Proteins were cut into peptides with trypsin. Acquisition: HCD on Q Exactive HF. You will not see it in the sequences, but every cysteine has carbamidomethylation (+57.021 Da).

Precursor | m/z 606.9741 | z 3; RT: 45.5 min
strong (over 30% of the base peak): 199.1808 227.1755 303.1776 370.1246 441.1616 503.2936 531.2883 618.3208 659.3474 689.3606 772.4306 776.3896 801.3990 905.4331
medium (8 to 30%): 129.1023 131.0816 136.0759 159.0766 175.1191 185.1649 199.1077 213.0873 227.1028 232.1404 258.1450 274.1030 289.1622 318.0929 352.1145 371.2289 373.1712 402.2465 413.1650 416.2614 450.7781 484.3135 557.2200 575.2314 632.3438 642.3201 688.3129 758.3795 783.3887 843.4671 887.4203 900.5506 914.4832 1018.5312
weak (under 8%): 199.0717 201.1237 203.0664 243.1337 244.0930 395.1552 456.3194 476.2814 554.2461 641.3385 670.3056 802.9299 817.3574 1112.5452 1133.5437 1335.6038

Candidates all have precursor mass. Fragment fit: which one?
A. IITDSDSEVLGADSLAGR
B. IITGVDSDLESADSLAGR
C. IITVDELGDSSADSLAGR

B. Matched b and y ions: 8 for A, 15 for B and 9 for C.

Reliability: near certain
Fragment ions: 131.08: internal-TG-28 | 159.08: internal-TG | 175.12: y1 | 199.18: a2 | 201.12: internal-SL | 203.07: internal-DS | 227.18: b2 | 232.14: y2 | 243.13: internal-LE | 258.15: internal-TGV | 274.10: internal-SAD | 303.18: y3 | 318.09: internal-DSD | 371.23: internal-ITGV | 373.17: internal-TGVD | 416.26: y4 | 456.32: a5 | 484.31: b5 | 503.29: y5 | 618.32: y6 | 689.36: y7 | 758.38: y8-18 | 776.39: y8 | 783.39: b8-18 | 801.40: b8 | 887.42: y9-18 | 905.43: y9 | 914.48: b9 | 1112.55: b11-18 | 1133.54: y11 | 1335.60: y13